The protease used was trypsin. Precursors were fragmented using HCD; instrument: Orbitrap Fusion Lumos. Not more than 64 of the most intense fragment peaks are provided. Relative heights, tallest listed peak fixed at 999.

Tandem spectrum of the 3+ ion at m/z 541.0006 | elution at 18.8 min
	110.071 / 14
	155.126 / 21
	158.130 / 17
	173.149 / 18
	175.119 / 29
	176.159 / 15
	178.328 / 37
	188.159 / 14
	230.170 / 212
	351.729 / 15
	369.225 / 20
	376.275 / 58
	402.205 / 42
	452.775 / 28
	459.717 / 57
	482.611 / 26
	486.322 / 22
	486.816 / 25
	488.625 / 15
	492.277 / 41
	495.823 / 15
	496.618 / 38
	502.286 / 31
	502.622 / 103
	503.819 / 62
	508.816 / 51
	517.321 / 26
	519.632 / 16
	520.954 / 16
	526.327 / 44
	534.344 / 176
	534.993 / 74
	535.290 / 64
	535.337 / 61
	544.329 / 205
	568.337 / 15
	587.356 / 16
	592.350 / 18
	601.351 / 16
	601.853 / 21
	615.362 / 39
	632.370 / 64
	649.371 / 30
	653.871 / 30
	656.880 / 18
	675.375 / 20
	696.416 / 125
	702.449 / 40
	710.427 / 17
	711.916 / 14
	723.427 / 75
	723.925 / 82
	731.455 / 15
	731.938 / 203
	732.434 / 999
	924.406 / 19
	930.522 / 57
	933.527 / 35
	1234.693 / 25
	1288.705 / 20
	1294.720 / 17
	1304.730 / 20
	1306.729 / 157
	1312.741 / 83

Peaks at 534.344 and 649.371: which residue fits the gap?
Observed 115.027, residue mass 115.027, matched to aspartate (D).

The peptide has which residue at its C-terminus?
Lysine, symbol K.

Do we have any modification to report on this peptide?
Yes, it carries a TMT 6/10/11-plex tag on K3, a TMT 6/10/11-plex tag on K5 and a TMT 6/10/11-plex tag on K9.

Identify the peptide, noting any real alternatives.
- AGK[TMT6plex]EK[TMT6plex]DGTK[TMT6plex] (0.99)

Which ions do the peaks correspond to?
{"230.17": "whole tag", "376.28": "y1", "486.32": "b3", "486.82": "b5^2", "503.82": "y5^2", "517.32": "y3-NH3", "534.34": "y3", "534.99": "prec-H2O^3", "544.33": "b6^2", "568.34": "y6^2", "615.36": "b4", "649.37": "y4"}